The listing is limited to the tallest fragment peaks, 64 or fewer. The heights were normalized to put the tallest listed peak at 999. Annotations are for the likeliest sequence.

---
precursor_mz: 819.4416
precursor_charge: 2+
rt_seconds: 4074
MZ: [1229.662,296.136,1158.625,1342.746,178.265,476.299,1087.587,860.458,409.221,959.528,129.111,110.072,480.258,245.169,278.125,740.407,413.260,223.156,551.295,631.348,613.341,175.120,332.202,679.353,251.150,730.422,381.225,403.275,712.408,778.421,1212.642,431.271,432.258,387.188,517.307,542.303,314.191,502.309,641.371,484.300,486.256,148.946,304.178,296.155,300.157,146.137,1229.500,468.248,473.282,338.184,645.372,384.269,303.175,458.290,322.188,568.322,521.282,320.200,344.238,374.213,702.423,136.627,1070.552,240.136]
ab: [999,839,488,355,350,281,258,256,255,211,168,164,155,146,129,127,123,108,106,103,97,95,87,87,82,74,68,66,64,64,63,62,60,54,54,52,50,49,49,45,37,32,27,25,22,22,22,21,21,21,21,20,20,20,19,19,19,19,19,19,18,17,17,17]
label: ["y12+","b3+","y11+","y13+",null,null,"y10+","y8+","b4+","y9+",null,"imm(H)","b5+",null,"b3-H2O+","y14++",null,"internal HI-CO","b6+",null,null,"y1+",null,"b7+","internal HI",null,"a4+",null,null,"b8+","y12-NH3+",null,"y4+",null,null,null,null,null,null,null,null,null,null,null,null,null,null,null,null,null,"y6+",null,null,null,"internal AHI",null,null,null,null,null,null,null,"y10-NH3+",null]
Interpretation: SAHIAAQVSQNVSGIR
Assignment confidence: secure, 99%
Modified residues: none | Calculated mass: 1636.8645 Da | Mass error: +2.5 ppm | Intensity explained: 67% | Bond coverage: 10 of 15 | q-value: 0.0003 | Protein: Probable multidrug ABC transporter, ATP binding protein (RHE_CH00171, Q2KDU0) | Position in protein: 129-144 | Organism: Rhizobium etli | Precursor neutral mass: 1636.869 Da

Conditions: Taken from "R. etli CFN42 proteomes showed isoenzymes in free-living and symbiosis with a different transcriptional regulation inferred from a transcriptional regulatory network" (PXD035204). Sample organism: Rhizobium etli CFN 42. Experimental condition: strain: CFN42; material: free-living cells; setting: free-living culture; time: 6 h growth; medium: minimal medium with ammonium chloride and succinate. Digested with trypsin. The measurements used LTQ as the mass spectrometer and HCD for fragmentation.